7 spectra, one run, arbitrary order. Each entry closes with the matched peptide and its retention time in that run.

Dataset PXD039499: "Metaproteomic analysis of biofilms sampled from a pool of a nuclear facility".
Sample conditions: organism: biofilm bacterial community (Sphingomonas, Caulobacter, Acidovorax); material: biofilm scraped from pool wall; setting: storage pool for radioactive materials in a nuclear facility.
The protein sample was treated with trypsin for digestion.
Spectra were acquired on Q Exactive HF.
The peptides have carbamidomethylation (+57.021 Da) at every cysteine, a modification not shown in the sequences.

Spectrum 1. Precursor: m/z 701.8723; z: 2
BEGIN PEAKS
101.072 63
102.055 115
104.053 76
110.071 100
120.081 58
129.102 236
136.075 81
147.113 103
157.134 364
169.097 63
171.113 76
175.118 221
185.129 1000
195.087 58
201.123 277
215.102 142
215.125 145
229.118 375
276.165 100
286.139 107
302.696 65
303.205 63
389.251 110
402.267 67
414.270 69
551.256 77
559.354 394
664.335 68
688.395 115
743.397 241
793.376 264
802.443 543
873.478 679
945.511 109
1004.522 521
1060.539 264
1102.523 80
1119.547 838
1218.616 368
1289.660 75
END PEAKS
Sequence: IAVDMANEGLITR
Estimated confidence: confident, 99%
Also possible: none
Assignments:
mz,ion
102.055,imm. E
104.053,imm. M
157.134,a2
171.113,internal AV
175.118,y1
185.129,b2
215.102,internal VD
276.165,y2
286.139,internal AVD
389.251,y3
559.354,y5
688.395,y6
802.443,y7
873.478,y8
1004.522,y9
1102.523,y10-NH3
1119.547,y10
1218.616,y11
1289.660,y12
Eluted at 45.8 min

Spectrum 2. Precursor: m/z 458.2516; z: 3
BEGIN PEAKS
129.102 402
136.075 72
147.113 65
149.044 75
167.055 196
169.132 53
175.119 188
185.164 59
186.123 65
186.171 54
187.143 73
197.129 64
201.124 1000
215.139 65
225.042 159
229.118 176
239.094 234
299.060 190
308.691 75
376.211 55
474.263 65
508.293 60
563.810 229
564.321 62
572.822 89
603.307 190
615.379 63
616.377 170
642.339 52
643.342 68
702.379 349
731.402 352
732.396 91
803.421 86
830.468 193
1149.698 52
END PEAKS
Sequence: DIEGKVDAELKR
Estimated confidence: confident, 99%
Also possible: none
Assignments:
mz,ion
175.119,y1
186.123,internal GK
201.124,a2
229.118,b2
308.691,y5(2+)
508.293,y9(2+)
563.810,y10-H2O(2+)
572.822,y10(2+)
616.377,y5
642.339,b6
731.402,y6
830.468,y7
Eluted at 27.7 min

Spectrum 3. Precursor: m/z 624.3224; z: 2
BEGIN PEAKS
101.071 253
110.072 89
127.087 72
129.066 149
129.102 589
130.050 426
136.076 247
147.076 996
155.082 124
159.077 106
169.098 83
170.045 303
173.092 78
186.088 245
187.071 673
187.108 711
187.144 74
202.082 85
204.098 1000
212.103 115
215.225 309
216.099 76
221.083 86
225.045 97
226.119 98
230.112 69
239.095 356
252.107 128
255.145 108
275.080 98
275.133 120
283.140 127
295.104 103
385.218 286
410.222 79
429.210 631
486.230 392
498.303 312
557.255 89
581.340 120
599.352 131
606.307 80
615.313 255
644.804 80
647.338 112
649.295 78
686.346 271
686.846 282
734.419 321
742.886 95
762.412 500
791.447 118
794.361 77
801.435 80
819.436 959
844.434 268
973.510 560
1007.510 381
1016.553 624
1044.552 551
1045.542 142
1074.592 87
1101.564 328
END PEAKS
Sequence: RVEITYGPGAGQ
Estimated confidence: confident, 99%
Also possible: none
Assignments:
mz,ion
101.071,imm. Q
127.087,internal GP-CO
129.066,y1-H2O
130.050,y1-NH3
136.076,imm. Y
147.076,y1
155.082,internal GP
186.088,y2-H2O
187.071,y2-NH3
204.098,y2
212.103,internal GPG
226.119,internal PGA
275.133,y3
283.140,internal GPGA
385.218,b3
410.222,b7(2+)
429.210,y5
486.230,y6
498.303,b4
581.340,b5-H2O
599.352,b5
615.313,parent-H2O(2+)
649.295,y7
734.419,a6
762.412,b6
791.447,a7
801.435,b7-H2O
819.436,b7
973.510,b9
1016.553,a10
1044.552,b10
1101.564,b11
Eluted at 30.6 min

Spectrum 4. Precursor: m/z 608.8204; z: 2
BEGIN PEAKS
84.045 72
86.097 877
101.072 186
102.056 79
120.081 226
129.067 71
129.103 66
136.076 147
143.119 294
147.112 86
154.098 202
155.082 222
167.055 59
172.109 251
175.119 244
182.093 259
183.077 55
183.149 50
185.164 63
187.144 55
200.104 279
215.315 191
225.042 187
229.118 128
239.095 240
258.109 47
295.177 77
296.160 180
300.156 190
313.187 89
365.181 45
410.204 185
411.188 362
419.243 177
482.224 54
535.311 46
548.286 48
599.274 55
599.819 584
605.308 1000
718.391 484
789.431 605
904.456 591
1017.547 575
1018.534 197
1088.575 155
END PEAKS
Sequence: QALDALGELMR
Estimated confidence: confident, 99%
Also possible: none
Assignments:
mz,ion
84.045,imm. E-H2O
86.097,imm. L/I
101.072,a1
102.056,imm. E
172.109,a2
175.119,y1
182.093,b2-H2O
183.077,b2-NH3
200.104,b2
229.118,internal LD
295.177,b3-H2O
296.160,b3-NH3
300.156,internal ALD
313.187,b3
410.204,b4-H2O
411.188,b4-NH3
419.243,y3
482.224,b5-NH3
548.286,y4
599.819,parent-H2O(2+)
605.308,y5
718.391,y6
789.431,y7
904.456,y8
1017.547,y9
1088.575,y10
Eluted at 56.4 min

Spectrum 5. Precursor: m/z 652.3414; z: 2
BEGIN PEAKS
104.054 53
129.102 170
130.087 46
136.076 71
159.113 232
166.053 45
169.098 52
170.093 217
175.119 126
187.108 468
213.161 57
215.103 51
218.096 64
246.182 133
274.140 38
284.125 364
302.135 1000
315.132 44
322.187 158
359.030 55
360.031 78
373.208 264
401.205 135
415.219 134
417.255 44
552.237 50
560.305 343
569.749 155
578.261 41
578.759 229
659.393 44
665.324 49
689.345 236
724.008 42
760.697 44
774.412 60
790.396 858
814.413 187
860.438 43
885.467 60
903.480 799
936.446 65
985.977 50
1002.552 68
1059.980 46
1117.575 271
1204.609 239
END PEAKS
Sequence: VSDVLTEGQEVK
Estimated confidence: confident, 99%
Also possible: none
Assignments:
mz,ion
129.102,y1-H2O
130.087,y1-NH3
159.113,a2
169.098,b2-H2O
187.108,b2
213.161,internal VL
215.103,internal DV
246.182,y2
274.140,a3
284.125,b3-H2O
302.135,b3
315.132,internal EGQ
373.208,a4
401.205,b4
415.219,internal SDVL
560.305,y5
689.345,y6
790.396,y7
885.467,y8-H2O
903.480,y8
1002.552,y9
1117.575,y10
1204.609,y11
Eluted at 30.0 min

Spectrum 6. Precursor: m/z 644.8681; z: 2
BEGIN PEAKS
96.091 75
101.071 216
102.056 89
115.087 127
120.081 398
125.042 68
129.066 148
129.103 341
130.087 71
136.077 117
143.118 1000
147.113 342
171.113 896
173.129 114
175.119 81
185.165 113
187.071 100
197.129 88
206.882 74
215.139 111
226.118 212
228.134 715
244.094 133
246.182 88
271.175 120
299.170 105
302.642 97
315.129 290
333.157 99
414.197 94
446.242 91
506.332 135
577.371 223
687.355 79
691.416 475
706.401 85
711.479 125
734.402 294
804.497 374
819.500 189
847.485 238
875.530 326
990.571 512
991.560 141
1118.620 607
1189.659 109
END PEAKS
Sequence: VAGADALNAFLVK
Estimated confidence: confident, 99%
Also possible: none
Assignments:
mz,ion
101.071,internal AG-CO
120.081,imm. F
129.066,internal AG
129.103,y1-H2O
130.087,y1-NH3
143.118,a2
147.113,y1
171.113,b2
187.071,internal AD
228.134,b3
244.094,internal GAD
246.182,y2
271.175,a4
299.170,b4
315.129,internal AGAD
333.157,internal NAF
414.197,b5
446.242,internal LNAF
506.332,y4
577.371,y5
691.416,y6
804.497,y7
875.530,y8
990.571,y9
1118.620,y11
1189.659,y12
Eluted at 56.0 min

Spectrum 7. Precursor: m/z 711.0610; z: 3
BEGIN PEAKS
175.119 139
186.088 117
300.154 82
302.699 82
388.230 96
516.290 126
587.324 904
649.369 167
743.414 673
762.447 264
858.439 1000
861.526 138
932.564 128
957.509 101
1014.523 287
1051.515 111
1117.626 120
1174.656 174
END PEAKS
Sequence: LGEVHLIVAGQGVDGVAQAAAR
Estimated confidence: confident, 99%
Also possible: none
Assignments:
mz,ion
175.119,y1
186.088,internal GQ
300.154,b3
388.230,y4
516.290,y5
587.324,y6
649.369,b6
743.414,y8
762.447,b7
858.439,y9
861.526,b8
932.564,b9
957.509,y10
1014.523,y11
1117.626,b11
1174.656,b12
Eluted at 46.2 min